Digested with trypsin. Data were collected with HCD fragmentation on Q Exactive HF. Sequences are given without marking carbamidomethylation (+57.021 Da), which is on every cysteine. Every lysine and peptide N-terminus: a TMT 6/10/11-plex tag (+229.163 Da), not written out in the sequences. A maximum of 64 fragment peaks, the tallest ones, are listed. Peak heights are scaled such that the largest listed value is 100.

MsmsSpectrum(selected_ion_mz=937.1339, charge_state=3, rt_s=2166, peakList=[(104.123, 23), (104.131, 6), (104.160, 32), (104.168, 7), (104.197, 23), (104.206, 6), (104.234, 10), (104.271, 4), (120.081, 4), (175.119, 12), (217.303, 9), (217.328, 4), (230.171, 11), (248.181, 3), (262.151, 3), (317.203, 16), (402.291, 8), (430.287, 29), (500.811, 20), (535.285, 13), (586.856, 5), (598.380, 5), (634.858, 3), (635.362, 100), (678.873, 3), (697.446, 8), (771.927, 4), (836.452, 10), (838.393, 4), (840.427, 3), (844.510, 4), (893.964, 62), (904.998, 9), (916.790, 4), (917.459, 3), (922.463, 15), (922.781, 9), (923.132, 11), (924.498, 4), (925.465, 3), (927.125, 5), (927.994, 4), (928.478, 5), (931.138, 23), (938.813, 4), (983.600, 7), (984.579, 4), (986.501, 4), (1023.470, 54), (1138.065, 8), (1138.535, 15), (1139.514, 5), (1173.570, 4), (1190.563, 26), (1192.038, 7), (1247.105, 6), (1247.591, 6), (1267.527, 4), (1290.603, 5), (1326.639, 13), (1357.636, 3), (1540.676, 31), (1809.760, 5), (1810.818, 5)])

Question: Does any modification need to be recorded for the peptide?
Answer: No, none.

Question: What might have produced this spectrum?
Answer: SLPAVFRPGDSSVEDGQSSEATTSR
Posterior probability: 99%

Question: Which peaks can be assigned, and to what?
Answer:
120.081,Imm-F
175.119,y1+
230.171,tag ion
262.151,y2+
317.203,b1+
402.291,a2+
430.287,b2+
500.811,b7++
535.285,y5+
598.380,b4+
635.362,b10++
678.873,b11++
697.446,b5+
771.927,b13++
836.452,b14++
838.393,y8+
844.510,b6+
893.964,b15++
922.463,b16++
931.138,parent-H2O+++
983.600,b7-NH3+
986.501,b17++
1023.470,y10+
1138.065,b20++
1173.570,b21++
1190.563,y23++
1247.105,y24++
1267.527,y12+
1540.676,y15+
1809.760,y18+

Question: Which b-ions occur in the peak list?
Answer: b1, b2, b4, b5, b6, b7, b10, b11, b13, b14, b15, b16, b17, b20 and b21.

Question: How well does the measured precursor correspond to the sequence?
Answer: m/z (calc) = 937.1316; error = +2.5 ppm.

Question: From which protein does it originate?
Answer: Small G protein signaling modulator 1 (Sgsm1, A0A8I6A6E1), residues 799 to 823; the same sequence is also encoded elsewhere (other genes: 1).